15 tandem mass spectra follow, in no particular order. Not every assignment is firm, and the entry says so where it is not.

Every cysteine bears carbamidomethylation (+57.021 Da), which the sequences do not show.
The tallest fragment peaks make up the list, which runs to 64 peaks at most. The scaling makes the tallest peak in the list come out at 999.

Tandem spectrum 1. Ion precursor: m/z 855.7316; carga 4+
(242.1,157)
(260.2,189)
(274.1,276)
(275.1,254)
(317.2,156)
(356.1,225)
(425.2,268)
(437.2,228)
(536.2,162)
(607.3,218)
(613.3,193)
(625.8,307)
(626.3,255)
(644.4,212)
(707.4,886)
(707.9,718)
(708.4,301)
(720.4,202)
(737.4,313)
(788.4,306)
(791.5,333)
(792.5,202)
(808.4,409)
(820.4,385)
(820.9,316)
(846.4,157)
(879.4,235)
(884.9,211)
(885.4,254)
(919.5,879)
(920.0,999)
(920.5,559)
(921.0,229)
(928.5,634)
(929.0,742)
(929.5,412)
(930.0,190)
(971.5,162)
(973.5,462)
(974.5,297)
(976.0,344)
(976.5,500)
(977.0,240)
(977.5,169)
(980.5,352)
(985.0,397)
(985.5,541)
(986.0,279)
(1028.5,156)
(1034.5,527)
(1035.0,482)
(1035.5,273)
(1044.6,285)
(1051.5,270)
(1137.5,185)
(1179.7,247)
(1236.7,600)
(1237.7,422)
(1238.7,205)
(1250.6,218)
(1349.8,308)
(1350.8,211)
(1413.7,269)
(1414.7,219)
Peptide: unknown

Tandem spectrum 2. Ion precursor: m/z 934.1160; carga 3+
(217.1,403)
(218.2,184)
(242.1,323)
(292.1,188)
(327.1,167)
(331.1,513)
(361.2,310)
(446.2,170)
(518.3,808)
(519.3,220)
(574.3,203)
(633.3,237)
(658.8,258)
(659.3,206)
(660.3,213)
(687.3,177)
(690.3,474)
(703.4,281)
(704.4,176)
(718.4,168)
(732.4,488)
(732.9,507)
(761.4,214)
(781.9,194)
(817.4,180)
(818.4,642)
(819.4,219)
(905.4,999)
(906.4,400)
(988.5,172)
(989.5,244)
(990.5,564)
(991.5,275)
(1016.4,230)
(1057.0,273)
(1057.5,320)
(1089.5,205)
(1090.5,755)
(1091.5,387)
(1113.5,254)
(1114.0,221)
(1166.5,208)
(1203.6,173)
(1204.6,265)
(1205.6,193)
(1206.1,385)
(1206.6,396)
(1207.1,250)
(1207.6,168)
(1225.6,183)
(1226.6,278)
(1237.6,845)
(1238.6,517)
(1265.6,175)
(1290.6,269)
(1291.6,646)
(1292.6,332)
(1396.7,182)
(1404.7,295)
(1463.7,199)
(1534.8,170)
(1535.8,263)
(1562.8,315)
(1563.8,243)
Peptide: unidentified

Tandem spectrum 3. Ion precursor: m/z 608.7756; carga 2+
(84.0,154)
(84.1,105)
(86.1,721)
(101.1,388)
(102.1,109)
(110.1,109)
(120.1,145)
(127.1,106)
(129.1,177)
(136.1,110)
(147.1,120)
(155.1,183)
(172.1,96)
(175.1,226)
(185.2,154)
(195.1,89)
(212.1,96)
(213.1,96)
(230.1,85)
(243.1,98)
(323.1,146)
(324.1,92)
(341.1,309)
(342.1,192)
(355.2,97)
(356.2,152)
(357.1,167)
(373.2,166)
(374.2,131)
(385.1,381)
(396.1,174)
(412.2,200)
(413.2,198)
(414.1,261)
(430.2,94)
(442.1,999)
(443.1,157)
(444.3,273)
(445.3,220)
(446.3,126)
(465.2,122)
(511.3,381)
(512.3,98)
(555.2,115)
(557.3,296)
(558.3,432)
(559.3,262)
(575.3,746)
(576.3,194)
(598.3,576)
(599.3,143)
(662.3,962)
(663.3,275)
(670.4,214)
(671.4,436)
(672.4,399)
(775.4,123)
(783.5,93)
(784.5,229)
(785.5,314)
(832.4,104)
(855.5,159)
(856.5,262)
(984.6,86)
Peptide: no reliable match

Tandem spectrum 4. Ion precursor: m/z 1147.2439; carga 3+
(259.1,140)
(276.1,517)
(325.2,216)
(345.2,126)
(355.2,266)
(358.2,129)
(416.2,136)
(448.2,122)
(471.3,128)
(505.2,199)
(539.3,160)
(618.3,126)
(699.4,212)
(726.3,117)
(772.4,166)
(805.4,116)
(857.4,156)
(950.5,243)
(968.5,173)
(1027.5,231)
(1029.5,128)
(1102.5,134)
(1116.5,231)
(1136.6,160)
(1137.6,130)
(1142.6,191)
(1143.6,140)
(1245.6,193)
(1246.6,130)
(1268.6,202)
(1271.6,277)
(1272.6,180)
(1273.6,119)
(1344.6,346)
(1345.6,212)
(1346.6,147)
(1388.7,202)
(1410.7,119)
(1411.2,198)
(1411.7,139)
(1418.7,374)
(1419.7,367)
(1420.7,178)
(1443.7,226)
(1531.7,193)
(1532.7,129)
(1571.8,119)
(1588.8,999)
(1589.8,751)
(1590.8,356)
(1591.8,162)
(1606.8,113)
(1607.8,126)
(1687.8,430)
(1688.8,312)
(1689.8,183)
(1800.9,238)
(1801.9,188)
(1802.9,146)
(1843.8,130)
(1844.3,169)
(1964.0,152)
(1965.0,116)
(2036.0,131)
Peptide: no peptide assigned

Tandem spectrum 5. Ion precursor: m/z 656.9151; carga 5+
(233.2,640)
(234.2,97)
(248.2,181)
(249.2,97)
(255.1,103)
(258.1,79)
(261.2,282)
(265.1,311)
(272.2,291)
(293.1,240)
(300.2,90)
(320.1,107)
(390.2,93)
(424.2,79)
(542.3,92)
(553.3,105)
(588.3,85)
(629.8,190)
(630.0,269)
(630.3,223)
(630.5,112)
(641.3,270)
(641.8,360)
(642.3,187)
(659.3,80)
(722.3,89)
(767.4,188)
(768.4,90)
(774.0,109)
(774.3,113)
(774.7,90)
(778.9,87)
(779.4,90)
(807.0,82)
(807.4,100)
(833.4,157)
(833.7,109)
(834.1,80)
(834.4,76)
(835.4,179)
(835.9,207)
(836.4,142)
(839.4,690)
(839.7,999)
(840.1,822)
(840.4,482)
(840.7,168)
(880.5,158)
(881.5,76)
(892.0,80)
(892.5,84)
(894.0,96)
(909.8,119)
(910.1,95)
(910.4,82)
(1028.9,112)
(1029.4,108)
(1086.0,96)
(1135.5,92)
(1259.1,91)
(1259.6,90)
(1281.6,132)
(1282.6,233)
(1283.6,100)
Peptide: not identified

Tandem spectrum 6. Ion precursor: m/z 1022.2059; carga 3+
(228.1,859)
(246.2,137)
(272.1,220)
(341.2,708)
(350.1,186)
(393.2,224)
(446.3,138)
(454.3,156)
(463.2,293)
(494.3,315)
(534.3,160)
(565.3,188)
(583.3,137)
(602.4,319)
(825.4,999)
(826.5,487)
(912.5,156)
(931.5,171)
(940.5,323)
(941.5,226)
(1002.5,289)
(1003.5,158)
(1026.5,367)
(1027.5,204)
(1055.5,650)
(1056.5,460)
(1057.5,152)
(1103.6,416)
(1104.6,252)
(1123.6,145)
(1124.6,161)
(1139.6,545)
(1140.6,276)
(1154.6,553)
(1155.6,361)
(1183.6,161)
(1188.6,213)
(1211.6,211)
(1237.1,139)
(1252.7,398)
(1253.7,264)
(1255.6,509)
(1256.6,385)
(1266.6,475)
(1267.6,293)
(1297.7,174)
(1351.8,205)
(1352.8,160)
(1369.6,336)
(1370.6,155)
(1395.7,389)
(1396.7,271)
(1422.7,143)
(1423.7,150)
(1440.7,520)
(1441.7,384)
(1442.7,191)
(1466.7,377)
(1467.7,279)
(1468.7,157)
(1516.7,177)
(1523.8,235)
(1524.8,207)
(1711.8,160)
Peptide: unassigned

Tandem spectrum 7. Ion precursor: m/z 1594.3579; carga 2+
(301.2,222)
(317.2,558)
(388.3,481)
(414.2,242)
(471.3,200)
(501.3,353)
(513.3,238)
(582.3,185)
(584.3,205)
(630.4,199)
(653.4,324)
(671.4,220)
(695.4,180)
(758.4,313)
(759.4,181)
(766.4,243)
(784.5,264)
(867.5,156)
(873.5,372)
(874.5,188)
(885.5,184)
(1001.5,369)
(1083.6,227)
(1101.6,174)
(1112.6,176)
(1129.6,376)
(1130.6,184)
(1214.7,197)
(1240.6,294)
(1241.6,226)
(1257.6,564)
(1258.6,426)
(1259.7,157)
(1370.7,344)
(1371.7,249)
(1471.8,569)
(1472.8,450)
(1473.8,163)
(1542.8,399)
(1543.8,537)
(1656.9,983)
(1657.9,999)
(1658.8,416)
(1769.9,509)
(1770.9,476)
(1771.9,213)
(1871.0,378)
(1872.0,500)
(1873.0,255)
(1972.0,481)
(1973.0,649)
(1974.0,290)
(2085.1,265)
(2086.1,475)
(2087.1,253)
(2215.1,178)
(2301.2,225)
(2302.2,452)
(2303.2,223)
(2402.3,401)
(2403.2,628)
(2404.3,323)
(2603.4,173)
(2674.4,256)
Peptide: not identified

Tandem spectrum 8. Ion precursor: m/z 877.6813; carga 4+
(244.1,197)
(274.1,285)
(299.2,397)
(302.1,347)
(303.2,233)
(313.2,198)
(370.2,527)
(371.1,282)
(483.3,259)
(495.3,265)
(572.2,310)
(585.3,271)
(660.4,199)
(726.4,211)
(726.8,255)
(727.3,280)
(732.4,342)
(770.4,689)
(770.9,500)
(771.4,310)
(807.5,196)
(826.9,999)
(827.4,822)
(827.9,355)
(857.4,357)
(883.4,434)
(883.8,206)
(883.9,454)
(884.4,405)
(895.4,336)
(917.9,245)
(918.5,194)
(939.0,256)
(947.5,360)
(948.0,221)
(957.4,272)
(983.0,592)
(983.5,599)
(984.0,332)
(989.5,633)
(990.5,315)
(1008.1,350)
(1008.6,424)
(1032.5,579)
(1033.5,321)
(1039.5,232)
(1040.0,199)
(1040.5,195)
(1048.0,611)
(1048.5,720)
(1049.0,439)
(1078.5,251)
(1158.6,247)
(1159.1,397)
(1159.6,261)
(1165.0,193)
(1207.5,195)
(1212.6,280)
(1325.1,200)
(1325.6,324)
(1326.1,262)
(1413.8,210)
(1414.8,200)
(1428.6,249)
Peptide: none found

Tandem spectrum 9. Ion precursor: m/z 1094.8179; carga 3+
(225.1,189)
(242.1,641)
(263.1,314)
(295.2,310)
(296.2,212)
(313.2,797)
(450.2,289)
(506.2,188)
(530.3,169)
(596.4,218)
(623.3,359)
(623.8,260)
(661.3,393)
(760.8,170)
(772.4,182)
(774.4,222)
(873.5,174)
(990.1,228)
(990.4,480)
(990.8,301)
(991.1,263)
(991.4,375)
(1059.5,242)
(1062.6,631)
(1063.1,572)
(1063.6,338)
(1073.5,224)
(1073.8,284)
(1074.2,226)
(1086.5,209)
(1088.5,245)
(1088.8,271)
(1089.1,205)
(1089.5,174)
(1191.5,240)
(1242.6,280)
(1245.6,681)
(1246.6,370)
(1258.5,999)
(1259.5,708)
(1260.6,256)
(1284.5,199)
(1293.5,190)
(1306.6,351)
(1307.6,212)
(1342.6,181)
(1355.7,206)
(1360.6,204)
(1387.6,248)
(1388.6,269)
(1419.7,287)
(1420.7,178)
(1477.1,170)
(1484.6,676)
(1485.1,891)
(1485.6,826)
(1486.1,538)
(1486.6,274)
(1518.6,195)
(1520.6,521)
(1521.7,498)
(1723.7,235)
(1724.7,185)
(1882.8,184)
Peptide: no reliable match

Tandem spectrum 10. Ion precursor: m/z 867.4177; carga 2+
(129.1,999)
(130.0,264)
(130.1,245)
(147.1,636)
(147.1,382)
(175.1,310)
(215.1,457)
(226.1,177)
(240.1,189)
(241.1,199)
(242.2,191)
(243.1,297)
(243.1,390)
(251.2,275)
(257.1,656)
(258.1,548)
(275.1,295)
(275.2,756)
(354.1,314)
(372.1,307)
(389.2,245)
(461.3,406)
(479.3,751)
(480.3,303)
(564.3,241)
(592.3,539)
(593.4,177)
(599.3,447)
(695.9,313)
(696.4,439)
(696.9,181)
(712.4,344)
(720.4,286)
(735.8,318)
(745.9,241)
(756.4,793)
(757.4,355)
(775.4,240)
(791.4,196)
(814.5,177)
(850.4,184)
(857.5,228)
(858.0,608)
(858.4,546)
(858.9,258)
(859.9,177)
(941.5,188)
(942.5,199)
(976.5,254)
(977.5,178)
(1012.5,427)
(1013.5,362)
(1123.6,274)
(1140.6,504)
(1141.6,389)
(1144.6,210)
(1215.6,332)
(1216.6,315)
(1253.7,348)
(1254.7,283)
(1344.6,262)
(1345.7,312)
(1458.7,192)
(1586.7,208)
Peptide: not identified

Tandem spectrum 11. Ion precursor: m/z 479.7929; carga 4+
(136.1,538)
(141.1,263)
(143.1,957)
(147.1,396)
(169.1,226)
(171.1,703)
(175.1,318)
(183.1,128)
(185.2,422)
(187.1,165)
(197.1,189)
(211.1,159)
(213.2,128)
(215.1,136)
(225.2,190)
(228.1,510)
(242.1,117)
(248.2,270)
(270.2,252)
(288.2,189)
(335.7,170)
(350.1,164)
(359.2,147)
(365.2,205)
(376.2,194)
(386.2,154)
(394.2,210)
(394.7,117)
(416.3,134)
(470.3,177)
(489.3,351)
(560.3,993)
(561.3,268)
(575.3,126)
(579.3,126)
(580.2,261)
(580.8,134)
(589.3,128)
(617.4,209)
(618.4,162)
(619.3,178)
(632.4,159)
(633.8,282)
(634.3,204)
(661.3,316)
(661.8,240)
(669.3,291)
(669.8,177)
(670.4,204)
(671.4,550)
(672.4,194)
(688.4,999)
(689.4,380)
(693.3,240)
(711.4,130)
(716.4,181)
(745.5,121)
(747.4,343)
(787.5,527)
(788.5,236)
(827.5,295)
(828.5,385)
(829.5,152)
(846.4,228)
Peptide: no confident match

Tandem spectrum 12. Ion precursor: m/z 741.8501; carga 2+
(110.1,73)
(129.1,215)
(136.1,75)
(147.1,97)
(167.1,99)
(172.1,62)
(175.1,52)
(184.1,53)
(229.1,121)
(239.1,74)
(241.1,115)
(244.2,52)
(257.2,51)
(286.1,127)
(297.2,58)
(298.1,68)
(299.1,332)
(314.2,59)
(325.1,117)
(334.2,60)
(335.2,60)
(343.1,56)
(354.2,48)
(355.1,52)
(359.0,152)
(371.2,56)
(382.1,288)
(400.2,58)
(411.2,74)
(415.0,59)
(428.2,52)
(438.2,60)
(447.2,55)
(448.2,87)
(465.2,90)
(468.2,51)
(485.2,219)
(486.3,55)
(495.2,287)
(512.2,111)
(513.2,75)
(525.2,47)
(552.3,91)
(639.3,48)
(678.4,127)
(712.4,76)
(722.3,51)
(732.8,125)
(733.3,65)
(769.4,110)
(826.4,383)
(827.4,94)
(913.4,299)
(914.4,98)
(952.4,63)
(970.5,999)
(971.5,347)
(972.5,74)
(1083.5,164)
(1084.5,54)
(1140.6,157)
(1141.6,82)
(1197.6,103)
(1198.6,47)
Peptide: no peptide assigned

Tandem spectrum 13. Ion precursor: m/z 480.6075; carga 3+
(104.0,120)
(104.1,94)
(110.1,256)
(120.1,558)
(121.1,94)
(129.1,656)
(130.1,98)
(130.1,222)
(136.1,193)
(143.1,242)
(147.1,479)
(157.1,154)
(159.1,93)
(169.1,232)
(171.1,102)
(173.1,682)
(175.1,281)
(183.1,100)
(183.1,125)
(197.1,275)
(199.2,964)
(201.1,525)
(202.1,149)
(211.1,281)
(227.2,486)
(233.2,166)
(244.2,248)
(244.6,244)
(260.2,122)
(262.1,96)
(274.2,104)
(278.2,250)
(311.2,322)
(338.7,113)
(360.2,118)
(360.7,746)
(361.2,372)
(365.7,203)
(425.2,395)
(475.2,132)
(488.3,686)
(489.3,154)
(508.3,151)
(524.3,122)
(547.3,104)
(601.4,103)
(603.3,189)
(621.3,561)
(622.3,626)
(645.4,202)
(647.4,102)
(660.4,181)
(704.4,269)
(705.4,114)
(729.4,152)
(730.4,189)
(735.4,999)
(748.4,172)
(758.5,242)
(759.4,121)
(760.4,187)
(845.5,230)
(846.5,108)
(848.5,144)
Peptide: ILQT(ph)GVGSKSKLK picked at isotope +1, likely, 75%
What each peak is:
(104.0,120) = ?
(104.1,94) = ?
(110.1,256) = ?
(120.1,558) = ?
(121.1,94) = ?
(129.1,656) = y1-H2O
(130.1,98) = ?
(130.1,222) = ?
(136.1,193) = ?
(143.1,242) = ?
(147.1,479) = y1
(157.1,154) = ?
(159.1,93) = ?
(169.1,232) = ?
(171.1,102) = ?
(173.1,682) = ?
(175.1,281) = ?
(183.1,100) = ?
(183.1,125) = ?
(197.1,275) = ?
(199.2,964) = a2
(201.1,525) = ?
(202.1,149) = ?
(211.1,281) = ?
(227.2,486) = b2
(233.2,166) = ?
(244.2,248) = ?
(244.6,244) = ?
(260.2,122) = y2
(262.1,96) = ?
(274.2,104) = ?
(278.2,250) = ?
(311.2,322) = ?
(338.7,113) = ?
(360.2,118) = ?
(360.7,746) = ?
(361.2,372) = ?
(365.7,203) = ?
(425.2,395) = ?
(475.2,132) = y4
(488.3,686) = ?
(489.3,154) = ?
(508.3,151) = ?
(524.3,122) = ?
(547.3,104) = ?
(601.4,103) = ?
(603.3,189) = y5
(621.3,561) = ?
(622.3,626) = ?
(645.4,202) = ?
(647.4,102) = ?
(660.4,181) = ?
(704.4,269) = ?
(705.4,114) = ?
(729.4,152) = ?
(730.4,189) = ?
(735.4,999) = ?
(748.4,172) = ?
(758.5,242) = ?
(759.4,121) = ?
(760.4,187) = ?
(845.5,230) = ?
(846.5,108) = ?
(848.5,144) = ?

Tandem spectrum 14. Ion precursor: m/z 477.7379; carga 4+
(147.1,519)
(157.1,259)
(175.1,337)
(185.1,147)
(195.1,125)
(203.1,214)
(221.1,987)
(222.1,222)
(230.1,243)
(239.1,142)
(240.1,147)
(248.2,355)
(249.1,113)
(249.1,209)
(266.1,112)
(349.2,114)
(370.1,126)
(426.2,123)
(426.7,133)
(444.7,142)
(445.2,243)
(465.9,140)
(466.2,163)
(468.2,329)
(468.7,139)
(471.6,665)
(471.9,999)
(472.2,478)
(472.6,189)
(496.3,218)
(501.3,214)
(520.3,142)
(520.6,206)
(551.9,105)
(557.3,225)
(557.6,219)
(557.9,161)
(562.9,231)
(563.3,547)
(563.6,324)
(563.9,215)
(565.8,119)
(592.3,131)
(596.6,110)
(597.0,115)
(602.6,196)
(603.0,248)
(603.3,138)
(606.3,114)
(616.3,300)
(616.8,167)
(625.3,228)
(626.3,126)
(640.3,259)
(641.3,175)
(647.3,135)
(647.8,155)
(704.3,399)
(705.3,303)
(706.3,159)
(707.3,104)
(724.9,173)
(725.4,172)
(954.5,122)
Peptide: (ac)-GAFSAT(ph)PVTTNLEHVIK picked at isotope +1, toss-up, 55%; alternatively (ac)-GAFS(ph)ATPVTTNLEHVIK picked at isotope +1, long shot, 15%
The site of the modification is ambiguous.
What each peak is (best match):
(147.1,519) = y1
(157.1,259) = ?
(175.1,337) = ?
(185.1,147) = ?
(195.1,125) = ?
(203.1,214) = ?
(221.1,987) = ?
(222.1,222) = ?
(230.1,243) = ?
(239.1,142) = ?
(240.1,147) = ?
(248.2,355) = ?
(249.1,113) = ?
(249.1,209) = ?
(266.1,112) = ?
(349.2,114) = ?
(370.1,126) = ?
(426.2,123) = ?
(426.7,133) = ?
(444.7,142) = ?
(445.2,243) = ?
(465.9,140) = ?
(466.2,163) = ?
(468.2,329) = ?
(468.7,139) = ?
(471.6,665) = ?
(471.9,999) = ?
(472.2,478) = ?
(472.6,189) = ?
(496.3,218) = y4
(501.3,214) = ?
(520.3,142) = ?
(520.6,206) = ?
(551.9,105) = ?
(557.3,225) = ?
(557.6,219) = ?
(557.9,161) = ?
(562.9,231) = ?
(563.3,547) = ?
(563.6,324) = ?
(563.9,215) = ?
(565.8,119) = ?
(592.3,131) = ?
(596.6,110) = ?
(597.0,115) = ?
(602.6,196) = ?
(603.0,248) = ?
(603.3,138) = ?
(606.3,114) = ?
(616.3,300) = ?
(616.8,167) = ?
(625.3,228) = y5
(626.3,126) = ?
(640.3,259) = ?
(641.3,175) = ?
(647.3,135) = ?
(647.8,155) = ?
(704.3,399) = ?
(705.3,303) = ?
(706.3,159) = ?
(707.3,104) = ?
(724.9,173) = ?
(725.4,172) = ?
(954.5,122) = b9

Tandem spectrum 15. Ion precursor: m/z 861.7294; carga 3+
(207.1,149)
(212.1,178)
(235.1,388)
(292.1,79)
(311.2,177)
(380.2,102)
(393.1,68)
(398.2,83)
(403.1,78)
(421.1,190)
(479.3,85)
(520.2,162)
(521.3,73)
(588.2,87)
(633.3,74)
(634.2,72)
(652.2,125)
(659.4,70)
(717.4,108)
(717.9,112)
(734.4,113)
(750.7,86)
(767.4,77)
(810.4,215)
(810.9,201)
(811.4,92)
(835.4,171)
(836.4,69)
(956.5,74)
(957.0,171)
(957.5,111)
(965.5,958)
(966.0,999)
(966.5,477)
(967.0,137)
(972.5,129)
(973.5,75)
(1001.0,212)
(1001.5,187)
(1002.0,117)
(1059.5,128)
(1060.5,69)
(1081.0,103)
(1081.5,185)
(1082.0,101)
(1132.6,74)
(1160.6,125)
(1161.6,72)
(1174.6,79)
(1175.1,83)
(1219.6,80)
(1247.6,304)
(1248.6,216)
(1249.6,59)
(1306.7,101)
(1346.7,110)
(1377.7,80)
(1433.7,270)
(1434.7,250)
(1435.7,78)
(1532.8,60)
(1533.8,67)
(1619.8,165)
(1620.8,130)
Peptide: no reliable match

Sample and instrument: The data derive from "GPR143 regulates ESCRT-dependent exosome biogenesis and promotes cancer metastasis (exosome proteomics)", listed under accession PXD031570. Source organism: Homo sapiens. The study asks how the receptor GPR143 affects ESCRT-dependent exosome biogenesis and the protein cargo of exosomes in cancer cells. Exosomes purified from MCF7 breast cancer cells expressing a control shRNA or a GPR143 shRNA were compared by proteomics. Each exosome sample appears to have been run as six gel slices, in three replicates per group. Measurements were performed with Q Exactive as the instrument. Expect fragment mass errors of up to 0.5 m/z.